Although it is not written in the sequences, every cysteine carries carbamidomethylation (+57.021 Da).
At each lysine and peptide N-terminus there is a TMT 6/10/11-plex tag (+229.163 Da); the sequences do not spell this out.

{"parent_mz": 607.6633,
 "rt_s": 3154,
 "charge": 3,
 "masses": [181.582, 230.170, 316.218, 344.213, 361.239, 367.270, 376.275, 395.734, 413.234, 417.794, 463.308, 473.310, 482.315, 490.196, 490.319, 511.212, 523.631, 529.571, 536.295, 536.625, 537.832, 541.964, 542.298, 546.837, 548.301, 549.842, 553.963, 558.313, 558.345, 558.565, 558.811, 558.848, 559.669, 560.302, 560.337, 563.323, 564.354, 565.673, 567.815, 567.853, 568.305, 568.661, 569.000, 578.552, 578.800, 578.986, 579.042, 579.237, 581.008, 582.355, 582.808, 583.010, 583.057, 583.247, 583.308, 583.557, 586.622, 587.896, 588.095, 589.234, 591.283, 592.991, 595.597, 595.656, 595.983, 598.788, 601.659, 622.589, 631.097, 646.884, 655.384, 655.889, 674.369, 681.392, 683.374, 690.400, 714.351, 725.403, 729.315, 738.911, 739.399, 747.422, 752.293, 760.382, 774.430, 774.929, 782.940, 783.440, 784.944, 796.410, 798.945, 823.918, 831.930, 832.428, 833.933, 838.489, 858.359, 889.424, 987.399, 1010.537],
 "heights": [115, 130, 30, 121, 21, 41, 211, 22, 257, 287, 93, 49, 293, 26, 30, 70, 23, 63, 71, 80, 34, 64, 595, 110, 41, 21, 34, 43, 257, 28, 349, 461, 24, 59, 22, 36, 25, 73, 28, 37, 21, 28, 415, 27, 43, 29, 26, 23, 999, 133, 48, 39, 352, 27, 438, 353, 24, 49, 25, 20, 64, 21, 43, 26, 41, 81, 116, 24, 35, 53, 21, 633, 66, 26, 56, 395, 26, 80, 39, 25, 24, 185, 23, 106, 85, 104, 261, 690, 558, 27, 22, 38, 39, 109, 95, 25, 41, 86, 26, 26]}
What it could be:
- NS[Phospho]FAEETKK | 0.99
Mods: phosphorylation on S2
Mass error: -0.5 ppm
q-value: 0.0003
Protein: RanBD1 domain-containing protein (PF3D7_0404300, Q8I1Y6)
Location: 98-106
Species: Plasmodium falciparum
Residues the ladder does not order: none
Peak labels: {"intact tag": 230.170, "a_1": 316.218, "b_1": 344.213, "y_2(2+)": 367.270, "y_1": 376.275, "b_2-98": 413.234, "y_3(2+)": 417.794, "y_4-18(2+)": 473.310, "y_4(2+)": 482.315, "b_2": 511.212, "y_5-18(2+)": 537.832, "y_5(2+)": 546.837, "b_3-98": 560.302, "y_6(2+)": 582.355, "precursor-18(3+)": 601.659, "y_7-18(2+)": 646.884, "y_7(2+)": 655.889, "b_8-98(2+)": 674.369, "y_8-98(2+)": 690.400, "b_8-18(2+)": 714.351, "b_4": 729.315, "b_5-98": 760.382, "b_5": 858.359, "b_6-98": 889.424, "b_6": 987.399}

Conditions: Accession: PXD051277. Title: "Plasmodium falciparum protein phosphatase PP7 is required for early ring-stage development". The sample is from Plasmodium falciparum 3D7. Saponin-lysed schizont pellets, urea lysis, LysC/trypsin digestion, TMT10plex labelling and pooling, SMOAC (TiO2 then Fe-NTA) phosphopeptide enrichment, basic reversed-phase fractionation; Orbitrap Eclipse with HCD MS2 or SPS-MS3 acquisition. Sample conditions: strain: 3D7 DiCre PP7-HA:loxP; material: schizonts (saponin-lysed parasite pellet); medium: RPMI 1640 with Albumax II in human erythrocytes; extract: SMOAC phosphopeptide enrichment, basic reversed-phase fractionation; tmt channels: vehicle (DMSO) vs rapamycin-induced PP7 disruption, 5 each; fraction: fraction 4. Proteolytic enzyme: trypsin. The peptide ions were fragmented by CID; the mass spectrometer was Orbitrap Eclipse.